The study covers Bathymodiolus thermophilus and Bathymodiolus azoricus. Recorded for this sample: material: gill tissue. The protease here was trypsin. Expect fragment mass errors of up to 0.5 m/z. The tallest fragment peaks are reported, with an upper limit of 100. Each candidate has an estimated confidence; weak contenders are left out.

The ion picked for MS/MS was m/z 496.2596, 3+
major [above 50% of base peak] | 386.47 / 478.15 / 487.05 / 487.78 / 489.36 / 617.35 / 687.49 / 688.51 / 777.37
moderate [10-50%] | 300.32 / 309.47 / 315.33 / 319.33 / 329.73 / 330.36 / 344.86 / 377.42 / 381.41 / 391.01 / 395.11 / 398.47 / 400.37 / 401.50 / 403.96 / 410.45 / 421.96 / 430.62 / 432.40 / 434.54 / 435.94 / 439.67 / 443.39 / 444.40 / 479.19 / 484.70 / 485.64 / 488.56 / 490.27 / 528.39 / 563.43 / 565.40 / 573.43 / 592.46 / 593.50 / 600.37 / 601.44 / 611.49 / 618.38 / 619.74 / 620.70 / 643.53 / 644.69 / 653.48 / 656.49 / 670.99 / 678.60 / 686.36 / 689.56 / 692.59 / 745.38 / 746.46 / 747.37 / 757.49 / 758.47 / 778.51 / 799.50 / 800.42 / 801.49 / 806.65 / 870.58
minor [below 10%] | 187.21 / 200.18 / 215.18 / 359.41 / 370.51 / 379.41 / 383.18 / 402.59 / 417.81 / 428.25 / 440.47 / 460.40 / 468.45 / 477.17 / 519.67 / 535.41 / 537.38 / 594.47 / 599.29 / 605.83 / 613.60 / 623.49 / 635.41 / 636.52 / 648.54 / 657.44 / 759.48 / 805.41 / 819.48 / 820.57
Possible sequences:
1. ISNHSFLAQGIGDK (prob. 99%)
Modifications: none | Explained intensity: 32% | Cleavages seen: 10 of 13 | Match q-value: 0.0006 | Neutral mass: 1485.757 Da
Annotation: y3 319.33; y4 432.40; y5 489.36; y6 617.35; y7 688.51; y7 2+ 344.86; y13 2+ 687.49; b3 315.33; b6 686.36; b7 799.50; b7 2+ 400.37; b8 870.58; b8 2+ 435.94; b10 2+ 528.39; b12 2+ 613.60; b13 2+ 670.99; y6-NH3 600.37; y5 iso1 490.27; y6 iso1 618.38; y7 iso1 689.56; b7 iso1 800.42